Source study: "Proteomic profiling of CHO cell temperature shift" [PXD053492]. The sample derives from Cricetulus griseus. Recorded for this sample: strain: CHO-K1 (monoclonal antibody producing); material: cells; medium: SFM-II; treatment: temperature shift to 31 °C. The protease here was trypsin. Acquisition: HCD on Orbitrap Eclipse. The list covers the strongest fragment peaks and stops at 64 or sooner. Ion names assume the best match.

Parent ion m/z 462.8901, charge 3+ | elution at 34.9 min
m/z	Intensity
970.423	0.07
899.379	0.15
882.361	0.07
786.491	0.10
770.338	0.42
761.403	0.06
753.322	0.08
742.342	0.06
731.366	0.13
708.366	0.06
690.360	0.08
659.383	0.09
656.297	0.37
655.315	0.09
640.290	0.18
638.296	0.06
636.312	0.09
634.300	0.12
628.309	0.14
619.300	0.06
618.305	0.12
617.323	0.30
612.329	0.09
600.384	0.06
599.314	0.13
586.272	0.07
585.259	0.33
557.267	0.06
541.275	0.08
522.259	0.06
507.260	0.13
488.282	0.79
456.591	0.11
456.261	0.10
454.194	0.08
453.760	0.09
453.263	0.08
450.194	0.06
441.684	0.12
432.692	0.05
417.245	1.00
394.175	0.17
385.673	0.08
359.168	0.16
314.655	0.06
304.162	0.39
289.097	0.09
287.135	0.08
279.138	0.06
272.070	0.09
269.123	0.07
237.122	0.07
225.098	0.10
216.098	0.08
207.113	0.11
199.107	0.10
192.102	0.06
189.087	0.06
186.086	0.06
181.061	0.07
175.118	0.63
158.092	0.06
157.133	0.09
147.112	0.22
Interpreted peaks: 417.245: y3, 488.282: y4, 175.118: y1, 770.338: b6, 304.162: y2, 617.323: y5, 899.379: b7, 599.314: y5-18, 441.684: b7-17^2, 385.673: b6^2, 287.135: y2-17, 753.322: b6-17, 882.361: b7-17, 970.423: b8, 450.194: b7^2, 158.092: y1-17
Putative peptide: (-17.03)-QREEMLEALER
Certainty: 98%
Alternative assignments: none close
Chemical formula: C57H95N17O21S
Calculated mass: 1385.6609 Da
Share of listed intensity explained: 47%
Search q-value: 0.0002
Source protein: Leucine-rich repeat flightless-interacting protein 1 isoform X16 (Lrrfip1, A0A9J7K4B1)
Protein positions: 241-251
Precursor neutral mass: 1385.648 Da
Order not fixed by the main ion series: Q1-L6